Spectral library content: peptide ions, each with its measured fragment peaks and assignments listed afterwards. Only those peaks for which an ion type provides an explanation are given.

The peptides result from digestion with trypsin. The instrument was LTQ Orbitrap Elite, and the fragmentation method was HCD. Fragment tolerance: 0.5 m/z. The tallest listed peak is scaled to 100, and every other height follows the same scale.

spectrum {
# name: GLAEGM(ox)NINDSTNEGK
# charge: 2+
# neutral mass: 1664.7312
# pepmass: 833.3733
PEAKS
- 143.11  38 a2
- 171.12  47 b2
- 204.20  45 y2
- 242.15  47 b3
- 315.18  11 y3-H2O
- 333.21  16 y3
- 343.22  15 a4
- 430.19  13 y4-NH3
- 447.23  25 y4
- 548.24  22 y5
- 635.38  49 y6
- 636.37  13 y6 iso1
- 661.33  10 a7
- 748.37  10 y14^2+
- 750.36  35 y7
- 751.41  13 y7 iso1
- 802.43  13 b8
- 846.37  10 y8-H2O
- 847.38  17 y8-NH3
- 864.40  100 y8
- 865.32  45 y8 iso1
- 977.47  30 y9
- 978.43  16 y9 iso1
- 1074.46  12 y10-NH3
- 1091.57  44 y10
- 1092.59  32 y10 iso1
- 1295.66  34 y12
- 1296.64  19 y12 iso1
}
Posterior probability: 0.99

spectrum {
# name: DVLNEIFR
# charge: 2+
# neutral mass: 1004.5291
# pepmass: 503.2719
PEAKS
- 175.16  8 y1
- 187.10  100 a2
- 215.08  40 b2
- 305.23  3 y2-NH3
- 322.22  15 y2
- 328.24  3 b3
- 425.24  3 b4-NH3
- 435.29  15 y3
- 436.18  3 y3 iso1
- 442.39  3 b4
- 564.30  22 y4
- 565.35  5 y4 iso1
- 571.27  2 b5
- 661.40  8 y5-NH3
- 678.39  70 y5
- 679.37  21 y5 iso1
- 774.46  6 y6-NH3
- 775.46  2 y6-NH3 iso1
- 791.52  78 y6
- 792.47  30 y6 iso1
}
Posterior probability: 0.99

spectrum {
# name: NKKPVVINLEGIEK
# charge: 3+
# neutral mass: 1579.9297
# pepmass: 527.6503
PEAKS
- 147.11  25 y1
- 226.15  31 b2-NH3
- 243.13  17 b2
- 288.18  17 y5^2+
- 333.94  25 b6^2+
- 390.37  29 b7^2+
- 446.23  40 y4
- 575.31  43 y5
- 576.34  18 y5 iso1
- 666.47  37 b6
- 667.43  18 b6 iso1
- 670.13  18 y12^2+
- 688.35  52 y6
- 689.41  22 y6 iso1
- 802.47  100 y7
- 803.45  36 y7 iso1
- 915.56  38 y8
- 916.55  19 y8 iso1
}
Posterior probability: 0.99